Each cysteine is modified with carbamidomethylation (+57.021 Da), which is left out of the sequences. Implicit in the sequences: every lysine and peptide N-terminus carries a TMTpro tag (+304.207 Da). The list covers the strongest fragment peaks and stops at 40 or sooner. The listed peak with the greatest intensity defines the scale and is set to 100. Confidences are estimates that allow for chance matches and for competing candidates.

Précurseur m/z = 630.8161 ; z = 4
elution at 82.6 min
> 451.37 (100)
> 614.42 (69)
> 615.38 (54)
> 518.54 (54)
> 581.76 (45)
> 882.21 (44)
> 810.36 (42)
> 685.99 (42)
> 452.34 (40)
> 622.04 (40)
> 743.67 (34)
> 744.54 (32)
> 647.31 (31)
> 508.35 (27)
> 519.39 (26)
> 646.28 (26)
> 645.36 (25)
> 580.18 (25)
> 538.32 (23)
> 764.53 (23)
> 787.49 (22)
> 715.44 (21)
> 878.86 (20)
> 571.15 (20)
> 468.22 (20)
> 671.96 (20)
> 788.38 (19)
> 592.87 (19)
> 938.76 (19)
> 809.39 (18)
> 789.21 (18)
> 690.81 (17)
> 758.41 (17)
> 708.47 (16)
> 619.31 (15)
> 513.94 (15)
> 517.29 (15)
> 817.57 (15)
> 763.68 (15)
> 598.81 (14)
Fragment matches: {"y3+ +FWR": 508.35, "y4+ +H": 645.36, "y5+ +L": 758.41, "y10++": 690.81, "b3++ +CKE": 513.94, "b4++ +N": 571.15, "b6++ +CE": 715.44, "b7++ +G": 743.67, "b8++ +F": 817.57, "b9++ +E": 882.21, "b10++ +L": 938.76, "b11+++ +H": 671.96}
Rank 1: CKENCEGFELHFWR (prob. 99%)
Modifications: only the fixed ones | Intensity explained: 24% | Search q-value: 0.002 | Neutral mass: 2519.235 Da

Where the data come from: Organism: Rattus norvegicus. Recorded for this sample: material: neurointermediate lobe of pituitary; strain: Sprague Dawley; fraction: 10. The digest was prepared with trypsin. The fragmentation method was CID, and the measurements were made on Orbitrap Fusion Lumos. The fragment scans are low resolution (about ±0.5 m/z).